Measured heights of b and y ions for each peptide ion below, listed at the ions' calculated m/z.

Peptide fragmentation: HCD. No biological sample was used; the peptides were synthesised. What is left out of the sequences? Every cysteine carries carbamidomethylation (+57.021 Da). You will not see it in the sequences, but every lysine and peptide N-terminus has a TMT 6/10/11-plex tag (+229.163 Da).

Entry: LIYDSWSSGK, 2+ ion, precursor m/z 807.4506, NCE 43
343.254/100 <b1>
376.276/22 <y1>
433.297/18 <y2>
456.338/44 <b2>
520.329/23 <y3>
607.361/33 <y4>
619.402/7 <b3>
734.429/49 <b4>
793.441/12 <y5>
821.461/11 <b5>
880.473/26 <y6>
995.500/10 <y7>
1007.540/4 <b6>
1158.563/9 <y8>

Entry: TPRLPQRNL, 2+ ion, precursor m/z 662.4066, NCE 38
246.145/3 <y2>
331.218/61 <b1>
402.246/7 <y3>
461.787/5 <b6++>
497.301/38 <y8++>
539.838/100 <b7++>
596.859/70 <b8++>
627.357/29 <y5>
697.456/6 <b4>
740.441/21 <y6>
922.567/10 <b6>
993.595/16 <y8>

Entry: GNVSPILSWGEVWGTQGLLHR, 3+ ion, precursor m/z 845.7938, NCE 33
175.119/17 <y1>
312.178/24 <y2>
425.262/12 <y3>
500.303/20 <b3>
534.291/8 <y9++>
583.825/17 <y10++>
587.335/59 <b4>
595.367/17 <y5>
723.426/10 <y6>
769.897/10 <y13++>
797.472/83 <b6>
813.413/10 <y14++>
824.474/20 <y7>
881.495/88 <y8>
910.556/58 <b7>
997.588/58 <b8>
1067.574/100 <y9>
1166.643/27 <y10>
1183.667/8 <b9>
1295.686/7 <y11>
1352.707/42 <y12>
1369.731/24 <b11>
1468.800/10 <b12>
1538.786/8 <y13>

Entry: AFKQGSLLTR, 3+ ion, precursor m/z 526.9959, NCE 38
175.119/80 <y1>
301.207/20 <b1>
403.270/20 <b3++>
467.300/20 <b4++>
495.810/20 <b5++>
539.326/100 <b6++>
566.356/10 <y8++>
595.869/100 <b7++>
639.890/40 <y9++>
646.388/20 <y6>
652.411/50 <b8++>
702.934/40 <b9++>

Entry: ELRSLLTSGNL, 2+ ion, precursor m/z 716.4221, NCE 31
246.145/7 <y2>
303.166/5 <y3>
359.213/14 <b1>
390.198/6 <y4>
414.761/5 <b5++>
471.303/7 <b6++>
472.297/7 <b2>
491.246/5 <y5>
521.827/12 <b7++>
565.343/14 <b8++>
593.853/17 <b9++>
650.875/100 <b10++>
715.430/8 <b4>
717.414/21 <y7>
828.514/7 <b5>
941.598/8 <b6>
960.547/6 <y9>
1042.646/4 <b7>
1073.631/10 <y10>

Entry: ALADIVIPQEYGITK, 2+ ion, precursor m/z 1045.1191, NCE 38
301.207/27 <b1>
376.276/20 <y1>
414.291/23 <b2>
477.323/27 <y2>
485.328/14 <b3>
590.407/6 <y3>
600.355/100 <b4>
647.429/16 <y4>
713.440/60 <b5>
810.492/14 <y5>
812.508/63 <b6>
925.592/26 <b7>
939.535/7 <y6>
1067.593/3 <y7>
1164.646/48 <y8>
1277.730/7 <y9>
1376.799/4 <y10>
1489.883/2 <y11>

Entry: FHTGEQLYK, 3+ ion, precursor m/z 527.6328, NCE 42
257.652/27 <b2++>
270.173/2 <y2++>
308.176/23 <b3++>
336.687/27 <b4++>
376.276/81 <y1>
377.239/45 <b1>
401.208/37 <b5++>
465.238/22 <b6++>
514.298/49 <b2>
539.339/100 <y2>
615.345/9 <b3>
652.423/27 <y3>
672.367/11 <b4>
780.482/5 <y4>
801.409/22 <b5>
929.468/6 <b6>
966.546/1 <y6>

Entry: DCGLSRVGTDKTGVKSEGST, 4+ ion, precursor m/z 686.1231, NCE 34
120.066/4 <y1>
207.098/3 <y2>
345.197/36 <b1>
459.737/38 <b6++>
505.228/4 <b2>
509.271/3 <b7++>
537.782/3 <b8++>
549.968/7 <b11+++>
562.249/19 <b3>
583.650/10 <b12+++>
602.658/7 <b13+++>
608.675/3 <y14+++>
635.680/7 <b14+++>
645.819/100 <b10++>
689.720/3 <y16+++>
726.427/51 <y10++>
746.422/4 <y18+++>
754.766/3 <b15+++>
762.365/3 <b5>
799.765/23 <y19+++>
834.464/3 <y12++>
837.452/6 <y6>
862.975/10 <y13++>
874.809/1 <b19+++>
903.483/1 <b13++>
912.509/14 <y14++>
993.541/3 <y8>
1094.589/1 <y9>